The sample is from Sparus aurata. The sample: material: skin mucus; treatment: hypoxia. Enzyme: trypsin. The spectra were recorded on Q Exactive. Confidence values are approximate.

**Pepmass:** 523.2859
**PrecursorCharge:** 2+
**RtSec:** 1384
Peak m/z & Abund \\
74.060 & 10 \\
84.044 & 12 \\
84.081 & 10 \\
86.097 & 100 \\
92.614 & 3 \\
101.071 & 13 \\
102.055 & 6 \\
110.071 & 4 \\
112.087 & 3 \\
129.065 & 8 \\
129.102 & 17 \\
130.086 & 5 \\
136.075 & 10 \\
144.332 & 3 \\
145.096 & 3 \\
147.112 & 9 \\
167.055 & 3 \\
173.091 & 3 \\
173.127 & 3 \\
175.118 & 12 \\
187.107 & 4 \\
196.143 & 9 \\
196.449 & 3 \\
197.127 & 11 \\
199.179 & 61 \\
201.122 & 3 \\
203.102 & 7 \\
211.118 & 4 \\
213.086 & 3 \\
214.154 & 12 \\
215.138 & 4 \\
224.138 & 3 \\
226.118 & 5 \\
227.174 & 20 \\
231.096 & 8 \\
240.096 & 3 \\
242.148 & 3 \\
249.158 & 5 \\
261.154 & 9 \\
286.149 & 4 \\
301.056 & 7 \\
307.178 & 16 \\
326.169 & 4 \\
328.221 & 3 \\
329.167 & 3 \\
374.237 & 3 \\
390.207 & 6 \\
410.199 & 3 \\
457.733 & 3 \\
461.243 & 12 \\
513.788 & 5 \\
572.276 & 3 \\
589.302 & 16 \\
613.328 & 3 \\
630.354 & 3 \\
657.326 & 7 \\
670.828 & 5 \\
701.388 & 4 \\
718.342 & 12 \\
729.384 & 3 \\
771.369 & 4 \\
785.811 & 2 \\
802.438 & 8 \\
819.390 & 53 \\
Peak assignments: {"imm L/I": 86.097, "a2": 199.179, "y7": 819.390, "b2": 227.174, "y5": 589.302, "imm Q": 101.071, "y1": 175.118, "y6": 718.342, "y4": 461.243, "imm E-H2O": 84.044, "internal IT-H2O": 197.127, "imm T": 74.060, "internal TE": 231.096, "internal TE-CO": 203.102, "imm E": 102.055, "y3": 390.207, "y2-NH3": 286.149, "internal IT": 215.138, "imm R-NH3": 112.087, "y5-NH3": 572.276, "y8-H2O²⁺": 457.733, "b3": 328.221, "internal TE-H2O": 213.086, "y7²⁺": 410.199}
Best hit: LITEQASQR [99%]
Theoretical neutral mass: 1044.5564 Da
Precursor error: +0.8 ppm
Intensity explained: 64%
Bond coverage: 6 of 8
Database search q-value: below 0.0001
Protein match: Isocitrate dehydrogenase [NAD] subunit, mitochondrial (IDH3A, A0A0B4KJS3)
Protein positions: 189-197